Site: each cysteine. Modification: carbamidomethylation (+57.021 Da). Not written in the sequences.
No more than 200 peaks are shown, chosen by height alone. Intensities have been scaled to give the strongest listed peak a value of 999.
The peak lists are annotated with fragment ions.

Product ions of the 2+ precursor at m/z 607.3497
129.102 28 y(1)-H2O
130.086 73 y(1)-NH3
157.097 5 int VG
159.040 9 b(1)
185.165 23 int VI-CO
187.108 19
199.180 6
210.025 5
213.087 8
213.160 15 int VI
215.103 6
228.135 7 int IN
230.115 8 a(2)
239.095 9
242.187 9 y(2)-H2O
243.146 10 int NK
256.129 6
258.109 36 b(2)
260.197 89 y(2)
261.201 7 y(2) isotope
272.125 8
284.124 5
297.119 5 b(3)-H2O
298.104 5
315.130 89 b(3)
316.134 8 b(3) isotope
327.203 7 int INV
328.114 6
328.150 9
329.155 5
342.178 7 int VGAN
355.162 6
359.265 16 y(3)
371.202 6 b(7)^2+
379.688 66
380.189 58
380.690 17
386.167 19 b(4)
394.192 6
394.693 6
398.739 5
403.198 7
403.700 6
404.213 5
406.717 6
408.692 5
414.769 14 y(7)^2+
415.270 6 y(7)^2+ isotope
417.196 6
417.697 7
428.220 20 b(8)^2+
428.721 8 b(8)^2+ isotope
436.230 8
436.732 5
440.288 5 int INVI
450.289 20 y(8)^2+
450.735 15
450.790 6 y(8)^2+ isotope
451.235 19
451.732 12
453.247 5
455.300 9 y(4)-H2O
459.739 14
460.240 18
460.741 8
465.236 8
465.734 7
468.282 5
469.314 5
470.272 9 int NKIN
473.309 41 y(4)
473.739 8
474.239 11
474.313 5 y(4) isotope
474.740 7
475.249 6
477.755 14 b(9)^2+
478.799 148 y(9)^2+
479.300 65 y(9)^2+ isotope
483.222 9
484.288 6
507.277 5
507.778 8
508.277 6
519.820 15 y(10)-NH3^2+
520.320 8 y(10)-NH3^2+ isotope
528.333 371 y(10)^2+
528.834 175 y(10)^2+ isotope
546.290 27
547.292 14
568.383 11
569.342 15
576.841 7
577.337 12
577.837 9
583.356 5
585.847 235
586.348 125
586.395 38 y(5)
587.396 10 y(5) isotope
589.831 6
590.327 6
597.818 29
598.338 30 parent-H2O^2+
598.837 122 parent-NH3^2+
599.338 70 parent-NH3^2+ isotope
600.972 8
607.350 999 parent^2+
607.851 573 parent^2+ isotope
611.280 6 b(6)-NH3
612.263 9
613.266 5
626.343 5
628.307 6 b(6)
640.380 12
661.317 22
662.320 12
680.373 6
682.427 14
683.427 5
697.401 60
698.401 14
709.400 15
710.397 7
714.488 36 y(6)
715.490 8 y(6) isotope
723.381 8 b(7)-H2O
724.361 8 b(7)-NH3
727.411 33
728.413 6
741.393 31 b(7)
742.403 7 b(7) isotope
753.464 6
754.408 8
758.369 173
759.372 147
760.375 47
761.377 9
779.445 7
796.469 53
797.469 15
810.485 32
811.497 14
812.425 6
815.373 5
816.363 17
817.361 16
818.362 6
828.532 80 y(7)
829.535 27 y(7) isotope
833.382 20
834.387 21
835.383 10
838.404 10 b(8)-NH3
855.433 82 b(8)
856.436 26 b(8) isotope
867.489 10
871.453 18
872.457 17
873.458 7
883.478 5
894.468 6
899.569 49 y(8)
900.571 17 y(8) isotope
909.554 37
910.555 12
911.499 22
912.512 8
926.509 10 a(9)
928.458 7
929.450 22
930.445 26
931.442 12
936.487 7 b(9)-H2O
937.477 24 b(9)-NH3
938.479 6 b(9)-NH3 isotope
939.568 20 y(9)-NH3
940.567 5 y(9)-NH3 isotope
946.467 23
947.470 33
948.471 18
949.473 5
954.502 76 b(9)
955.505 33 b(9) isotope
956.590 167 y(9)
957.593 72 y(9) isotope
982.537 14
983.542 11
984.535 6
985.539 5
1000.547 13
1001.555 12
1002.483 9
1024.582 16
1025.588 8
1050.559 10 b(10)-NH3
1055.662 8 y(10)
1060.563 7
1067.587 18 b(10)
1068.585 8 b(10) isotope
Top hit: [Carbamyl]-DVGANKINVIK, probability 0.85
PTMs: carbamylation on the N-terminus
Calculated mass: 1212.6826 Da
Precursor error: +1.8 ppm
Share of listed intensity explained: 65%
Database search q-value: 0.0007
From protein: Large ribosomal subunit protein bL12 (rplL, Q3ZXY0)
Precursor neutral mass: 1212.685 Da
Order not fixed by the main ion series: none

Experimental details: Taxonomy: Dehalococcoides mccartyi CBDB1. Experimental condition: strain: CBDB1; material: cells; medium: carbonate-buffered synthetic medium with acetate, hydrogen and 1,2,3-trichlorobenzene. Digestion: trypsin.